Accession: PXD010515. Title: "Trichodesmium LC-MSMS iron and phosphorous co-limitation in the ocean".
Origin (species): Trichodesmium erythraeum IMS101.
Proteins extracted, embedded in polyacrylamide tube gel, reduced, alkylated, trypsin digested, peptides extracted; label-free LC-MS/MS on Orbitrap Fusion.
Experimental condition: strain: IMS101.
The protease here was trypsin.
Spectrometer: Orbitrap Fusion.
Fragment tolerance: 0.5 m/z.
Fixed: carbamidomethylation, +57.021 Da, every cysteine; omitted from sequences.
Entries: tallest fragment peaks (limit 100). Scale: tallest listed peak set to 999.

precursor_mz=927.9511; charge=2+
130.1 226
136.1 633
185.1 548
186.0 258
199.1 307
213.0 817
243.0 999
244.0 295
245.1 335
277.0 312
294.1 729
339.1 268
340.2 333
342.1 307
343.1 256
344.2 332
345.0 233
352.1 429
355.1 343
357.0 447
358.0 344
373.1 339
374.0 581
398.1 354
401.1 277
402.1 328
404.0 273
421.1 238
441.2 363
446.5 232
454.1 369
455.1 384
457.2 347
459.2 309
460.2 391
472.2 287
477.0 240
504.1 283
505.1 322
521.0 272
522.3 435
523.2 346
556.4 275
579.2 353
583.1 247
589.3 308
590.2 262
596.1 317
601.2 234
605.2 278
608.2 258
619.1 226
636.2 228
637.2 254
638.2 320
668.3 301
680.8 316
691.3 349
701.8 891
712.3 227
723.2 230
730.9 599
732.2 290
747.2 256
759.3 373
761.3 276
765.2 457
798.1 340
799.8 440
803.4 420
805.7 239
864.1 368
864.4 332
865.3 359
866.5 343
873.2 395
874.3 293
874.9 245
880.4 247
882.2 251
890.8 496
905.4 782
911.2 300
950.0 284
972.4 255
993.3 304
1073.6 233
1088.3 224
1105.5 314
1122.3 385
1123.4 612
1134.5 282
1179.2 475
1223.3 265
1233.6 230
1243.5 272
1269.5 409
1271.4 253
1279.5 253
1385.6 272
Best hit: LVNQMFEEVQDLDFK
Confidence: 0.99
Chemical formula: C83H127N19O27S; Calculated monoisotopic mass: 1853.8870 Da; Precursor mass error: +0.4 ppm; Backbone bonds with an ion: 10 of 14; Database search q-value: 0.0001; Protein's organism: Trichodesmium erythraeum; Observed mass: 1853.888 Da; Residues whose order the peaks leave open: L1-V2, N3-Q4, L12-D13, F14-K15
Peaks accounted for:
  185.1 a2
  213.0 b2
  294.1 y2
  455.1 b4
  504.1 y4-H2O
  522.3 y4
  619.1 y5-H2O
  637.2 y5
  747.2 y6-H2O
  765.2 y6
  864.1 y7
  993.3 y8
  1122.3 y9
  1269.5 y10